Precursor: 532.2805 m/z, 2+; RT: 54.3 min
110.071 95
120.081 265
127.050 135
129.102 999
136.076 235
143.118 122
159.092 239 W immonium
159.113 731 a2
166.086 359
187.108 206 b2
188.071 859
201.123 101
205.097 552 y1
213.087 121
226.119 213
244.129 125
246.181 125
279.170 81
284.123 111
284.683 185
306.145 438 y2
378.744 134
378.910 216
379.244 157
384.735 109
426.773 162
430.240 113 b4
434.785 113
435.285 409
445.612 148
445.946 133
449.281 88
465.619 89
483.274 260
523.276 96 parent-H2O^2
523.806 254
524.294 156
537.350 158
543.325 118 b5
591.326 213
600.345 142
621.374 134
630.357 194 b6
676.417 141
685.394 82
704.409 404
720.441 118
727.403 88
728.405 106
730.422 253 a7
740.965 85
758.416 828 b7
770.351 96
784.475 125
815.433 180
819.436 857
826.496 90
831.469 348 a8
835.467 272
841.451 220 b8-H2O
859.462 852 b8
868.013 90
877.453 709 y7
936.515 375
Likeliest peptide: SVSRLSQTW (confidence 0.99)
PTMs: none | Chemical formula: C46H74N14O15 | Monoisotopic mass: 1062.5458 Da | Intensity explained: 36% | Bond coverage: 6 of 8 | Neutral mass: 1062.546 Da

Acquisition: Species of origin: Homo sapiens. Sample conditions: extract: HLA-I bound peptides (immunoprecipitation). The analysis was done without digesting the sample with a protease. Fragmentation: HCD; instrument: Orbitrap Fusion Lumos.